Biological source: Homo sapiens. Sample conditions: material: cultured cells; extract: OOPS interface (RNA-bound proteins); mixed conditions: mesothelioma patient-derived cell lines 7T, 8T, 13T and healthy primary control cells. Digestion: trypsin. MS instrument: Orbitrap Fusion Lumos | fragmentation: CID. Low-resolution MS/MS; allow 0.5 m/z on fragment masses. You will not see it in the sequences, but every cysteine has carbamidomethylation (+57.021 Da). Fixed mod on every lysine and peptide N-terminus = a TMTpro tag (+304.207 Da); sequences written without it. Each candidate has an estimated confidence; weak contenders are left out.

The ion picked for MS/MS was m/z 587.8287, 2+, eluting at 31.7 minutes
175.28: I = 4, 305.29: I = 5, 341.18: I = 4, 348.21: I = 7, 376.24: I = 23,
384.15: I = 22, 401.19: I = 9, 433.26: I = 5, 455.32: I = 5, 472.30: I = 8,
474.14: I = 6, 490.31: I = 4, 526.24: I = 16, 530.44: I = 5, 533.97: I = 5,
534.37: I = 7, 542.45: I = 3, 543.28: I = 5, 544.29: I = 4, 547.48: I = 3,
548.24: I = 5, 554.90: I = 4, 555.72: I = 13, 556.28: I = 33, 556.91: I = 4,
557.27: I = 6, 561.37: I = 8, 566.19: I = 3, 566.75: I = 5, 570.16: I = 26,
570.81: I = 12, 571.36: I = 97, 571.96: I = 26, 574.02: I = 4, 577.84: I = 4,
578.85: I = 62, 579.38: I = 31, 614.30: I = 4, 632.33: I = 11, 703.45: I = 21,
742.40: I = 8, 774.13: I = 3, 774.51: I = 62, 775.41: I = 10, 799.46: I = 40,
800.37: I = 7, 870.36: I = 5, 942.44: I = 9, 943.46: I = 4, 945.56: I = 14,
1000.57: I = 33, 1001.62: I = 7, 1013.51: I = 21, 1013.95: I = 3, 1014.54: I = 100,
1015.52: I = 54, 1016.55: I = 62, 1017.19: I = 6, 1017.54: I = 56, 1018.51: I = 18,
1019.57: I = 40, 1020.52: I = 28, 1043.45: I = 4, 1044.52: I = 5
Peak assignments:
m/z 175.28: y1 +R
m/z 401.19: y3 +PE
m/z 742.40: y8
m/z 799.46: y9 +G
m/z 376.24: b1 +A
m/z 433.26: b2 +G
m/z 490.31: b3 +G
m/z 561.37: b4 +A
m/z 632.33: b5 +A
m/z 703.45: b6 +A
m/z 774.51: b7 +A
m/z 1000.57: b9 +PE
m/z 384.15: y3-NH3
m/z 455.32: y4-NH3
m/z 526.24: y5-NH3
m/z 348.21: a1
m/z 472.30: y4 or b3-H2O
m/z 578.85: p-H2O(2+)
m/z 775.41: b7+i
m/z 800.37: y9+i
m/z 1001.62: b9+i
Assignment: AGGAAAAPER
Probability: 99%
Molecular formula: C43[13C]7H84N14[15N]2O16
Monoisotopic mass: 1173.6427 Da
Precursor mass error: +0.1 ppm
Matched intensity: 33%
Bond coverage: 8 of 9
Taxon: Homo sapiens